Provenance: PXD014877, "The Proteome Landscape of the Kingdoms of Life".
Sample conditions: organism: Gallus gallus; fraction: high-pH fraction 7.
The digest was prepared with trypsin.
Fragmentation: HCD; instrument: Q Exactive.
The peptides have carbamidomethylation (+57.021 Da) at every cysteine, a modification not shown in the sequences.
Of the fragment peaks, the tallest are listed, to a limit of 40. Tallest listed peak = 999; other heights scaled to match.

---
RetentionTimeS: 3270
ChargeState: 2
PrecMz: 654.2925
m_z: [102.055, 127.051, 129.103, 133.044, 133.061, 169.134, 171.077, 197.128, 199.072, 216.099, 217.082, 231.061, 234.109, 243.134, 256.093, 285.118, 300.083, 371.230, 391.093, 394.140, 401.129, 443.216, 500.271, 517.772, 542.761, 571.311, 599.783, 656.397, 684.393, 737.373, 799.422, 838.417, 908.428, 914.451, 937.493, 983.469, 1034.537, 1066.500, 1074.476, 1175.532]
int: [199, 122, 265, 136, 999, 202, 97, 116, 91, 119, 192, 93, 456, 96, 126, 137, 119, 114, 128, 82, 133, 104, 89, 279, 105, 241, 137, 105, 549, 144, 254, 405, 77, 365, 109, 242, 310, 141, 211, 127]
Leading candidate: KLEEAIDDCTN
Confidence in the match: 0.99
Modified residues: only the fixed ones | Error: -0.5 ppm | Intensity explained: 58% | Bonds covered: 8 of 10 | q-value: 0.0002 | Specificity: one end was not made by the enzyme | Order not fixed by the main ion series: K1-E3
Matched peaks: y1 (133.061); y2 (234.109); y3 (394.140); b3 (371.230); b4 (500.271); b5 (571.311); b6 (684.393); b7 (799.422); b8 (914.451); b9 (1074.476); b10 (1175.532); y2-H2O (216.099); y2-NH3 (217.082); a6 (656.397); DD internal (231.061); LE internal (243.134); DDC internal (391.093); LEEA internal (443.216); immonium E (102.055); immonium C(cam) (133.044)